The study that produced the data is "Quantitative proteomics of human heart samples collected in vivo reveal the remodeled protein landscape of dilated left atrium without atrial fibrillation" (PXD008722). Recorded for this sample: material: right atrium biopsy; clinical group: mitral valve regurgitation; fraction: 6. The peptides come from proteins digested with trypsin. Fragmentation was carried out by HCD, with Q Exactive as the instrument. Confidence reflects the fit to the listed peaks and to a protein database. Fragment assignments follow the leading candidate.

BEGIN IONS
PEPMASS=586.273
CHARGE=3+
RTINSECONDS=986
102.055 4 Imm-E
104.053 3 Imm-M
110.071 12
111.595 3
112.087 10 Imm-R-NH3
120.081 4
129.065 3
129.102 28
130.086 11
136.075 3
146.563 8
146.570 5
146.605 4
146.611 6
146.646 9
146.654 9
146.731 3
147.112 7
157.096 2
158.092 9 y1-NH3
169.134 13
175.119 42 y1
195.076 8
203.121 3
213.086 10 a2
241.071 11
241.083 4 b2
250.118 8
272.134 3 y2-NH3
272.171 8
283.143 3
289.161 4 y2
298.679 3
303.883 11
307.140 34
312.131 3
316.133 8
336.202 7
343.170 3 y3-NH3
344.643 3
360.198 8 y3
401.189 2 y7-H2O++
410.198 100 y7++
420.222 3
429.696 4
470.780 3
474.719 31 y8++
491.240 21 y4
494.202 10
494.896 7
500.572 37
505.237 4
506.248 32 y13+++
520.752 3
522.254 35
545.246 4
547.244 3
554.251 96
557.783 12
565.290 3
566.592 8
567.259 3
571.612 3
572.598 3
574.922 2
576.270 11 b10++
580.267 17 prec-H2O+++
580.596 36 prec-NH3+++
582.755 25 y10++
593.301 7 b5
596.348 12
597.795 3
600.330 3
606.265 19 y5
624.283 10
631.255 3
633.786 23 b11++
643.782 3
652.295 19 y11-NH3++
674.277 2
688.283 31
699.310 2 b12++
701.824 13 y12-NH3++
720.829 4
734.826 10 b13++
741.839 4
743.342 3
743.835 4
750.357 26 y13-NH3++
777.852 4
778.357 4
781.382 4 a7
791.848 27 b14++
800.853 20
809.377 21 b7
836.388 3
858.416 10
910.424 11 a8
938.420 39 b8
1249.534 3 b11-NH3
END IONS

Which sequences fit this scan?
(-17.03)-QEPVRSEEGRDMANR
Confidence: near certain, 99%